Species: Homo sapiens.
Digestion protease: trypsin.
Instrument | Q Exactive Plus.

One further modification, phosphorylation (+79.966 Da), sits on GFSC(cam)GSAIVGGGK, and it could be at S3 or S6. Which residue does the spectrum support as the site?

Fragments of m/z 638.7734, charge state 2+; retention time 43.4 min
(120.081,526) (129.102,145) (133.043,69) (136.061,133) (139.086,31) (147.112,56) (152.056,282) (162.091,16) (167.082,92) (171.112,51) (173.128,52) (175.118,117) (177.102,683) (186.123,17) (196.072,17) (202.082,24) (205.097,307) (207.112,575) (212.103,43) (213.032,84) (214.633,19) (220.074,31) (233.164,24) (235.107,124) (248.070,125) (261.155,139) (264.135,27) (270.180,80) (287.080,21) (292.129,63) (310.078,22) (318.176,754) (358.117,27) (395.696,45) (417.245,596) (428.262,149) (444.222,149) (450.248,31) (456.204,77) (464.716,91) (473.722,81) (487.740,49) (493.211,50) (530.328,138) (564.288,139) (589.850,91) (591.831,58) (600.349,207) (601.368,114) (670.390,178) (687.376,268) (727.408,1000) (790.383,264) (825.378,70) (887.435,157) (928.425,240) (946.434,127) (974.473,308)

S6 is the modified position, so the peptide reads GFSC(cam)GS(ph)AIVGGGK. b3 at 292.129, y10^2 at 493.211 and y9 at 825.378 will fit S6 but will not fit S3.

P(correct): 0.99
Assigned peaks: 120.081 = imm. F, 129.102 = y1-18, 133.043 = imm. C(cam), 147.112 = y1, 177.102 = a2, 186.123 = y2-18, 205.097 = b2, 207.112 = internal FS-28, 220.074 = internal SC(cam)-28, 235.107 = internal FS, 248.070 = internal SC(cam), 261.155 = y3, 264.135 = a3, 270.180 = internal IVG, 292.129 = b3, 318.176 = y4, 417.245 = y5, 444.222 = y10-98^2, 487.740 = y11-98^2, 493.211 = y10^2, 530.328 = y6, 601.368 = y7, 670.390 = y8-98, 727.408 = y9-98, 825.378 = y9, 887.435 = y10-98, 974.473 = y11-98